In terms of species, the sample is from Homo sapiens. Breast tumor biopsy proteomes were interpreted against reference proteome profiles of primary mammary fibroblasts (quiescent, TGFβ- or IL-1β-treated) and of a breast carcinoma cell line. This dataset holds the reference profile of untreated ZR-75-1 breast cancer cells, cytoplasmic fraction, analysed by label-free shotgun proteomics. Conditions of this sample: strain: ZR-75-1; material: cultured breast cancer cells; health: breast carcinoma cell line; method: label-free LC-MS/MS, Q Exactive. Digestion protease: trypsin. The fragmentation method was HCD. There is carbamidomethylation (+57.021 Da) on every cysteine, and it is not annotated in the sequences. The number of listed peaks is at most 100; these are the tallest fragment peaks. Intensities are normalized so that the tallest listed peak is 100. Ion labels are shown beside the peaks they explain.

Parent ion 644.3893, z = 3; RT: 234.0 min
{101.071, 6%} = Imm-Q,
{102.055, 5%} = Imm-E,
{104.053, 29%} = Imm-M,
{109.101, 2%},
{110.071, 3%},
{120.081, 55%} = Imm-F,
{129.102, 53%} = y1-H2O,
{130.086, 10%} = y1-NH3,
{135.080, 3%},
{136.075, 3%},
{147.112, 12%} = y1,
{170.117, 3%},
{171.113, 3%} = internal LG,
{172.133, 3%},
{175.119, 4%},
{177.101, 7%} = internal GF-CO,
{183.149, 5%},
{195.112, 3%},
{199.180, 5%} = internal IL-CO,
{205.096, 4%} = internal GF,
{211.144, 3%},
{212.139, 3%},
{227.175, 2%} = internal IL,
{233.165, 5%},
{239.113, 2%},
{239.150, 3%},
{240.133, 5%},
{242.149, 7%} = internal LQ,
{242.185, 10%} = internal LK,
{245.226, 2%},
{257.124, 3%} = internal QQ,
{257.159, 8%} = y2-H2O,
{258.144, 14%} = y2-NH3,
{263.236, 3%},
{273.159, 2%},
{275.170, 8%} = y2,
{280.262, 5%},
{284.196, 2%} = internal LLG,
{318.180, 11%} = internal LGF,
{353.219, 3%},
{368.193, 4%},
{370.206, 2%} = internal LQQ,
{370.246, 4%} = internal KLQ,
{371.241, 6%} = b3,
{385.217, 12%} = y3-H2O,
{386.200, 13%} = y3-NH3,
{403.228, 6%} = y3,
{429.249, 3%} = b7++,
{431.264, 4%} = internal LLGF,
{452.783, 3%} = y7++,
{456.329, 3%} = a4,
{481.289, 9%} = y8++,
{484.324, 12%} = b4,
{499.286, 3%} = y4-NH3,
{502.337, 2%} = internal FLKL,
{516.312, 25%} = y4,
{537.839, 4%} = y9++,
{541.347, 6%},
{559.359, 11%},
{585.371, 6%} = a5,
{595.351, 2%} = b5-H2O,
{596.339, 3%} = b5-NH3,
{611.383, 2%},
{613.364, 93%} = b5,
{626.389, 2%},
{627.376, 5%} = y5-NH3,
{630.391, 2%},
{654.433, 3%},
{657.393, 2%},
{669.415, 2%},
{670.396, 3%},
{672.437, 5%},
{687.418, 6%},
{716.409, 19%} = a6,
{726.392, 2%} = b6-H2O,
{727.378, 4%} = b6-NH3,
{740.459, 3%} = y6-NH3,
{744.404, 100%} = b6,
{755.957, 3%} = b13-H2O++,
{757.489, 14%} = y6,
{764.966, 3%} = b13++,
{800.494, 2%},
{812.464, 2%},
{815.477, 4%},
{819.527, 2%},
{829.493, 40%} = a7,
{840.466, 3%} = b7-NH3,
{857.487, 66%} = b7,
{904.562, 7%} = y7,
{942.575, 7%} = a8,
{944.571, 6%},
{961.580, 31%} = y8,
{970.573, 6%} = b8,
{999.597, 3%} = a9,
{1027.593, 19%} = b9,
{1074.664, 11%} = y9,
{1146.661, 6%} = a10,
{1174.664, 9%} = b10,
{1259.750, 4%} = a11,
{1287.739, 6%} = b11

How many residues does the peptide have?
Length: 16 residues.

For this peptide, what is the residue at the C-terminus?
Lysine [K].

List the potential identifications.
1) RTILEMLLGFLKLQQK (99%)

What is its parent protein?
MMS19 nucleotide excision repair protein homolog (MMS19, Q96T76), residues 411 to 426.